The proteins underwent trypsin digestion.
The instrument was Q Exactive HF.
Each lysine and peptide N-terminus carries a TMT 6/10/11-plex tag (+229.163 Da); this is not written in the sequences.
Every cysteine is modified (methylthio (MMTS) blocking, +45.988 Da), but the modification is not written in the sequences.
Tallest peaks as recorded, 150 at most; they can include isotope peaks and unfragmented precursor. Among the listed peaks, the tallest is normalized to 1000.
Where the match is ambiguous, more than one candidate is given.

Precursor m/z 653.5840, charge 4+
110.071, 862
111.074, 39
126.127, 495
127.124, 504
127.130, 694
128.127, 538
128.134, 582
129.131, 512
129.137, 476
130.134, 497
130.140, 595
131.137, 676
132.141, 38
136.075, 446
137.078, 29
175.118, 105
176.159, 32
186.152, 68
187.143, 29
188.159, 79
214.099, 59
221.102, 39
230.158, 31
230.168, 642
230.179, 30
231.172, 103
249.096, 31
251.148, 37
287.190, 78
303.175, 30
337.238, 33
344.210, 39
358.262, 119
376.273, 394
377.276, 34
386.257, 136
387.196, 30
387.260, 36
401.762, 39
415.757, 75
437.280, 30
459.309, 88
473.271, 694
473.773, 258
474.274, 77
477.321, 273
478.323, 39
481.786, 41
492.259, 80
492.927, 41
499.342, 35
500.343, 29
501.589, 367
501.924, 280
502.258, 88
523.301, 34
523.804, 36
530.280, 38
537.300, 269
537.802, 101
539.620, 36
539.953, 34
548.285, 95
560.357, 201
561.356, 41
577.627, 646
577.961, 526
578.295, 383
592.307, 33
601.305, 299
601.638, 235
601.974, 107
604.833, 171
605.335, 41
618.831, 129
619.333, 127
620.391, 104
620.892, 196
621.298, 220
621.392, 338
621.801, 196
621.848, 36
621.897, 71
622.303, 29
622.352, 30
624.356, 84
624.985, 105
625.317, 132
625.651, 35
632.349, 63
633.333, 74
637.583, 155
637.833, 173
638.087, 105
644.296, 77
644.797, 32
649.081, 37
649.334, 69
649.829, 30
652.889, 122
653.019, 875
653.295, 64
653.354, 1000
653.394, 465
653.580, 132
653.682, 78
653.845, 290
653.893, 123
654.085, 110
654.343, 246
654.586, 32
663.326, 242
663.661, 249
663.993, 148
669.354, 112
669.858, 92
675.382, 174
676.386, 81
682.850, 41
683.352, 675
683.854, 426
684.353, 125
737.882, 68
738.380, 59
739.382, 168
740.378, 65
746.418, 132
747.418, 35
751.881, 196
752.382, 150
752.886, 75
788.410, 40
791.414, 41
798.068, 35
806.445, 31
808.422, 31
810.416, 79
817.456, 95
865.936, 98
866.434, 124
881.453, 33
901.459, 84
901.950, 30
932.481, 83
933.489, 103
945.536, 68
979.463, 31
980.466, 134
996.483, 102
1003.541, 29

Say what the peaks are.
ion	m/z
y1	376.273
y2	477.321
y3	624.356
y4	739.382
y5	810.416
y6	881.453
y7	996.483
b1	344.210
b3^2	415.757
b4	945.536
b4^2	473.271
b5^2	537.300
b6^2	618.831
b7^2	683.352
b8^2	751.881
b8^3	501.589
b9^2	808.422
b10^2	865.936
b10^3	577.627
b11^2	901.459
b11^3	601.305
b12^3	624.985
b13^3	663.326
y1-H2O	358.262
y2-H2O	459.309
y2-H2O^2	230.158
y3-CH4SO	560.357
y4-CH4SO	675.382
y5-CH4SO	746.418
y6-CH4SO	817.456
y7-CH4SO	932.481
y7-NH3	979.463
parent-CH4SO^4	637.583
parent-H2O^4	649.081
parent^4	653.580
int HL	251.148
imm. H	110.071
imm. Y	136.075
whole tag	230.168
reporter ion	126.127
reporter ion	127.124
reporter ion	127.130
reporter ion	128.127
reporter ion	128.134
reporter ion	129.131
reporter ion	129.137
reporter ion	130.134
reporter ion	130.140
reporter ion	131.137
imm. H M+1	111.074
reporter ion M+1	132.141
imm. Y M+1	137.078
whole tag M+1	231.172
y1 M+1	377.276
b4^2 M+1	473.773
b4^2 M+2	474.274
y2 M+1	478.323
b8^3 M+1	501.924
b8^3 M+2	502.258
b5^2 M+1	537.802
y3-CH4SO M+1	561.356
b10^3 M+1	577.961
b10^3 M+2	578.295
b11^3 M+1	601.638
b11^3 M+2	601.974
b6^2 M+1	619.333
b12^3 M+1	625.317
b12^3 M+2	625.651
parent-CH4SO^4 M+1	637.833
parent-CH4SO^4 M+2	638.087
parent-H2O^4 M+1	649.334
b13^3 M+1	663.661
b13^3 M+2	663.993
y4-CH4SO M+1	676.386
b7^2 M+1	683.854
b7^2 M+2	684.353
y5-CH4SO M+1	747.418
b8^2 M+1	752.382
b8^2 M+2	752.886
b10^2 M+1	866.434

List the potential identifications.
NKEDQYEHLDAADM(ox)TK
Confidence: near certain, 99%
Could also be: none close

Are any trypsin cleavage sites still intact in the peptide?
1: after K2.

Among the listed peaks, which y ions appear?
y1, y2, y3, y4, y5, y6 and y7.

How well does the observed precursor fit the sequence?
Error in ppm: -5.2 (calculated m/z 653.5874).